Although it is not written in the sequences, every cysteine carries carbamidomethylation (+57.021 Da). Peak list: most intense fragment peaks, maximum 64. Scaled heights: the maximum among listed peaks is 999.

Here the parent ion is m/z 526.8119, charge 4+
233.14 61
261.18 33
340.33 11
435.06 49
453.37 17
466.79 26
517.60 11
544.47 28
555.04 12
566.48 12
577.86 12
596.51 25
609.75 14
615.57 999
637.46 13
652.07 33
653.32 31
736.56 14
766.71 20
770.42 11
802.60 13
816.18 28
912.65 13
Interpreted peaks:
453.37  y5
566.48  y6 +I
736.56  y8 +VA
466.79  y10++ +PV
652.07  y13++ +PHK[Label:13C(6)15N(2)]
435.06  y13+++
816.18  y16++ +VND
544.47  y16+++
596.51  y18+++ +GV
615.57  y19+++ +G
261.18  b2 +FI
233.14  a2
Potential peptides:
- FIGGVVNDPHK[Label:13C(6)15N(2)]PVVAILGGAK[Label:13C(6)15N(2)] (99%)
Monoisotopic mass: 2103.2175 Da
Error: +0.5 ppm
Backbone bonds with an ion: 8 of 20
Observed mass: 2103.218 Da
Stretches of unproven order: F1-I2, G4-V5, V6-D8, P9-K11, P12-V13, V14-A15, L17-K21

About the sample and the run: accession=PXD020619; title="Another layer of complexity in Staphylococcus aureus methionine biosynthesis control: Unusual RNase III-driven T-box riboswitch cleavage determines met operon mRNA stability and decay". The sample comes from Staphylococcus aureus subsp. aureus str. Newman. Recorded for this sample: strain: Newman; material: cells; medium: chemically defined medium without methionine; treatment: methionine addition after methionine deprivation; dose: 10 mM methionine. The proteins were cleaved with trypsin. Expect fragment mass errors of up to 0.5 m/z.